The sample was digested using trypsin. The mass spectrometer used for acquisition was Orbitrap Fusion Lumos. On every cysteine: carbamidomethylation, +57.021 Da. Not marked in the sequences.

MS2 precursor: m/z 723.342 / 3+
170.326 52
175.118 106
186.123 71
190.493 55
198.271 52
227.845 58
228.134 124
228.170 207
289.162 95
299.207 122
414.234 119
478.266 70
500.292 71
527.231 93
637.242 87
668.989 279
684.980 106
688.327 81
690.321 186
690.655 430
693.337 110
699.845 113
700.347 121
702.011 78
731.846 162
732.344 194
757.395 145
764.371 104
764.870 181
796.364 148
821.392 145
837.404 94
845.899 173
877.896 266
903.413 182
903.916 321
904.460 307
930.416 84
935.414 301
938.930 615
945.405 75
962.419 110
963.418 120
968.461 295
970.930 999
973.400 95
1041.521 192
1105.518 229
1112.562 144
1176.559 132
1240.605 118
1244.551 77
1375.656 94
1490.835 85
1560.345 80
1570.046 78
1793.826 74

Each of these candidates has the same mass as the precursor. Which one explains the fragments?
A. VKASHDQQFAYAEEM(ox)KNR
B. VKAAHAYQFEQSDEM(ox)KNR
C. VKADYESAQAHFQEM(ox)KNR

Select C (VKADYESAQAHFQEM(ox)KNR). Series b and y, matched ions: 9 for A, 7 for B and 17 for C.

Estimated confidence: confident
Annotation: 175.12 (y(1)), 228.17 (b(2)), 289.16 (y(2)), 299.21 (b(3)), 414.23 (b(4)), 500.29 (y(4)-CH4SO), 688.33 (y(11)^2), 690.32 (y(17)^3), 690.66 (y(17)^3 M+1), 693.34 (y(5)), 699.85 (y(12)-CH4SO^2), 700.35 (y(12)-CH4SO^2 M+1), 702.01 (parent-CH4SO^3), 731.85 (y(12)^2), 732.34 (y(12)^2 M+1), 757.40 (y(6)-CH4SO), 764.37 (y(13)-CH4SO^2), 764.87 (y(13)-CH4SO^2 M+1), 796.36 (y(13)^2), 821.39 (y(6)), 845.90 (y(14)-CH4SO^2), 877.90 (y(14)^2), 903.41 (y(15)-CH4SO^2), 903.92 (y(15)-CH4SO^2 M+1), 904.46 (y(7)-CH4SO), 935.41 (y(15)^2), 938.93 (y(16)-CH4SO^2), 962.42 (y(16)-NH3^2), 968.46 (y(7)), 970.93 (y(16)^2), 1041.52 (y(8)-CH4SO), 1105.52 (y(8)), 1112.56 (y(9)-CH4SO), 1176.56 (y(9)), 1375.66 (y(11))